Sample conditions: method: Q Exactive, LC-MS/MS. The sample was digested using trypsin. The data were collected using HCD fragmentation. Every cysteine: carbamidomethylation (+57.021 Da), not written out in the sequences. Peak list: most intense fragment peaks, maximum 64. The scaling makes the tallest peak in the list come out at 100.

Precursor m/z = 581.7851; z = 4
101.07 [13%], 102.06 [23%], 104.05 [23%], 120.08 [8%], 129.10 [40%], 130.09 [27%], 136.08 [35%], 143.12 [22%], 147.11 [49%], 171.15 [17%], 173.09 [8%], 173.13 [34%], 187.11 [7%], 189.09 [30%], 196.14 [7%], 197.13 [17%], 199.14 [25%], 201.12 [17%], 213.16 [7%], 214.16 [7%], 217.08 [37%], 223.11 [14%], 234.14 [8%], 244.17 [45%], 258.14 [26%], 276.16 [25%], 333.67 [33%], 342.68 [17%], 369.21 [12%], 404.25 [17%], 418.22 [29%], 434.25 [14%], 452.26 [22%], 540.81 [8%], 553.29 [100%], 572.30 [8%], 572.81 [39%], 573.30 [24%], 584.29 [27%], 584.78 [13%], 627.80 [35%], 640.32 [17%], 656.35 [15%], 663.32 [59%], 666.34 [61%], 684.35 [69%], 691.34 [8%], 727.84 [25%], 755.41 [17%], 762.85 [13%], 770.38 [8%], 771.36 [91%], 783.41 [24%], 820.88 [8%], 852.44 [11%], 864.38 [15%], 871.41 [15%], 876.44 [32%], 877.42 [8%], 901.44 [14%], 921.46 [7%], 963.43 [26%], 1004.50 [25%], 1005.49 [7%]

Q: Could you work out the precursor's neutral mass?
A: Evaluating 4 × (m/z − 1.00728) gives 2323.111 Da.

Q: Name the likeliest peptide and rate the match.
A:
#1 RPPTMTVSEASYQSERVEEK - 99%

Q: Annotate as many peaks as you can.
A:
101.07 → Imm-Q
102.06 → Imm-E
104.05 → Imm-M
129.10 → y1-H2O
130.09 → y1-NH3
136.08 → Imm-Y
147.11 → y1
173.13 → internal-TV-CO
187.11 → internal-VS
189.09 → internal-SE-CO
201.12 → internal-TV
217.08 → internal-SE
258.14 → y2-H2O
276.16 → y2
333.67 → b6-H2O 2+
342.68 → b6 2+
434.25 → b4-H2O
452.26 → b4
584.29 → y9 2+
627.80 → y10 2+
656.35 → a6
663.32 → y11 2+
666.34 → b6-H2O
684.35 → b6
727.84 → y12 2+
762.85 → y13-NH3 2+
771.36 → y13 2+
783.41 → b7
820.88 → y14 2+
852.44 → b8-H2O
871.41 → y15 2+
876.44 → y7
1004.50 → y8

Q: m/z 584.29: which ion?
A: m/z 584.29 corresponds to y9 2+, i.e. the last 9 residues (YQSERVEEK), charge 2+.

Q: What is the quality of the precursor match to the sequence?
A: Calculated m/z 581.7851 implies an error of -0.1 ppm.

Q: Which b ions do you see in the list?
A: b4, b6 and b7.

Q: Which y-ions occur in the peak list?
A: y1, y2, y7, y8, y9, y10, y11, y12, y13, y14 and y15.